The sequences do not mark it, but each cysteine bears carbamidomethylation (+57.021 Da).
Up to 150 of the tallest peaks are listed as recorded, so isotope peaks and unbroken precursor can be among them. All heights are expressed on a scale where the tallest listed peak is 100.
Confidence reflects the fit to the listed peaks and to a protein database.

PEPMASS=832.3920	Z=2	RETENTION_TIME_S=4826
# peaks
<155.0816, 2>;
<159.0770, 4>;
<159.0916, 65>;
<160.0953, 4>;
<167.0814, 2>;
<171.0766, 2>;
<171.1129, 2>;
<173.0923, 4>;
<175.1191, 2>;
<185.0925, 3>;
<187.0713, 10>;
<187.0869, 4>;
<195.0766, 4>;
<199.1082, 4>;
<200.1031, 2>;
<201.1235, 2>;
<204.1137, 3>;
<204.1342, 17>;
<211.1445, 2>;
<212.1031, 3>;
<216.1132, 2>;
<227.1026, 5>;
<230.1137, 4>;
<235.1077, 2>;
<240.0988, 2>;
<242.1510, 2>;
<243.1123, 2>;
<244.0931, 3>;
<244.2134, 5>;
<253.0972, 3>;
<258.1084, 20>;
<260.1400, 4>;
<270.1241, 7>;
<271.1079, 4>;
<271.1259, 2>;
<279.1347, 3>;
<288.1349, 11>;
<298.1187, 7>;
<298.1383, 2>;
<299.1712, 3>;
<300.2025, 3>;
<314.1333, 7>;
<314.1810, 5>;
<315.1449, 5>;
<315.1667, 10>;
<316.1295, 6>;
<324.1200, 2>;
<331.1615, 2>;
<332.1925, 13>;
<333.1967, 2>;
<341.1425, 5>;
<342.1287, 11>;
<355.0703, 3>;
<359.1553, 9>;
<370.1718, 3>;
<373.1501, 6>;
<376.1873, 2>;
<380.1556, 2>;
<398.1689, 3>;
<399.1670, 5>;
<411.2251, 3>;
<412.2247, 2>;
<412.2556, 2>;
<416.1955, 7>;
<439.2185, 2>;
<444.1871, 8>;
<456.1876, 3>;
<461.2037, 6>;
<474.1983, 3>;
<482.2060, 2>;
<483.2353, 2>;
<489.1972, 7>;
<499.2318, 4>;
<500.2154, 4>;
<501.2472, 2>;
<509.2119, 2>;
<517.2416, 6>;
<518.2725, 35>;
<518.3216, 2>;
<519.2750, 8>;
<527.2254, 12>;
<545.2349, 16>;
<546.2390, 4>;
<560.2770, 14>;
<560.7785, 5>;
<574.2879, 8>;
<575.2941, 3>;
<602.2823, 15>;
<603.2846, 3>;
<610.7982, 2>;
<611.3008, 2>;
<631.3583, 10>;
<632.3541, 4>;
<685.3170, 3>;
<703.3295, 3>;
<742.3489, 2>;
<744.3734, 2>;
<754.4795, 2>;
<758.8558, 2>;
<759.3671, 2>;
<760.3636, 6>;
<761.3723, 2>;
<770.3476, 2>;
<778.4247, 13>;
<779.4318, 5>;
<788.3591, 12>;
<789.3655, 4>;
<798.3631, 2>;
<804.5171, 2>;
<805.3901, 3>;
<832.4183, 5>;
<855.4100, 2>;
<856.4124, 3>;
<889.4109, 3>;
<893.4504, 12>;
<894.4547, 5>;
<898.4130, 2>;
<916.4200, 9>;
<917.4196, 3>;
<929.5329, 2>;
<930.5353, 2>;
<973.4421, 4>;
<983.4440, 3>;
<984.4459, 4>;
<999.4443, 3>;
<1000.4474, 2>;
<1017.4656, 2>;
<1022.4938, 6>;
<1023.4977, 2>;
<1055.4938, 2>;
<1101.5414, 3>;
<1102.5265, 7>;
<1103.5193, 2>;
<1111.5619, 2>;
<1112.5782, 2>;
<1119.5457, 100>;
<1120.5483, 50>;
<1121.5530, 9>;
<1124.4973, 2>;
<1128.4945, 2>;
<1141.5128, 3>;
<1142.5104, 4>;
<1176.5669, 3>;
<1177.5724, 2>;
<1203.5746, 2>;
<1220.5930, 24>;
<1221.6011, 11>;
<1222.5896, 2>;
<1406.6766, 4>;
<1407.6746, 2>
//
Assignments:
m/z 1119.5457: y9
m/z 159.0916: Imm-W
m/z 1120.5483: y9 iso1
m/z 518.2725: y4
m/z 1220.5930: y10
m/z 258.1084: b3
m/z 204.1342: y2
m/z 545.2349: b5
m/z 602.2823: y10-17^2
m/z 560.2770: y9^2
m/z 778.4247: y6
m/z 332.1925: y3
m/z 788.3591: y13-17^2
m/z 527.2254: b5-18
m/z 893.4504: y7
m/z 342.1287: internal-PED
m/z 288.1349: internal-WT
m/z 1221.6011: y10 iso1
m/z 187.0713: internal-GE
m/z 631.3583: y5
m/z 315.1667: y3-17
m/z 1121.5530: y9 iso2
m/z 444.1871: b4
m/z 519.2750: y4 iso1
m/z 1102.5265: y9-17
m/z 416.1955: a4
m/z 270.1241: internal-WT-18
m/z 489.1972: internal-PEDF
m/z 298.1187: internal-EW-18
m/z 517.2416: a5
m/z 1022.4938: y8
m/z 316.1295: internal-EW
m/z 373.1501: internal-GEW
m/z 314.1810: y3-18
m/z 227.1026: internal-PE
m/z 779.4318: y6 iso1
m/z 560.7785: y9^2 iso1
m/z 315.1449: internal-WQ
m/z 894.4547: y7 iso1
m/z 230.1137: a3
m/z 199.1082: internal-TP
m/z 1406.6766: y11
m/z 260.1400: internal-WT-28
m/z 160.0953: Imm-W iso1
m/z 159.0770: internal-GE-28
m/z 546.2390: b5 iso1
m/z 575.2941: internal-FLWQ
m/z 474.1983: internal-GEWT
m/z 1101.5414: y9-18
m/z 611.3008: y10^2 iso1
m/z 376.1873: internal-DFL
m/z 1203.5746: y10-17
m/z 1023.4977: y8 iso1
m/z 240.0988: b3-18
m/z 501.2472: y4-17
m/z 171.1129: internal-TP-28
m/z 1407.6746: y11 iso1
m/z 324.1200: internal-PED-18
m/z 333.1967: y3 iso1
m/z 610.7982: y10^2
m/z 271.1259: internal-WT-18 iso1
m/z 1128.4945: b10-18
Best match: AGEWTPEDFLWQGK - almost certain
PTMs: none; Error: +1.0 ppm; Explained intensity: 72%; Backbone bonds with an ion: 10 of 13; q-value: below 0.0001; From protein: NECAP PHear domain-containing protein (EHI_007350, C4M7C6); Residues: 32-45; Neutral mass: 1662.769 Da

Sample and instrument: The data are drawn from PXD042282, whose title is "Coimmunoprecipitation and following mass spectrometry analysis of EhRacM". The sample originates from Entamoeba histolytica HM-1:IMSS. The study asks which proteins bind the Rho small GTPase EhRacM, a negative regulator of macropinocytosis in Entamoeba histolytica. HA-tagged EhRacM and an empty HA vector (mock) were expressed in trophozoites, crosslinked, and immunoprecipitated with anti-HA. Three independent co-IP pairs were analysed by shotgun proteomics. Sample details: strain: HM-1:IMSS; material: trophozoites; genotype: HA-EhRacM overexpression; treatment: DSP crosslinking; medium: BIS medium; extract: anti-HA co-immunoprecipitation eluate. The protease here was trypsin. The instrument was Orbitrap Fusion Lumos.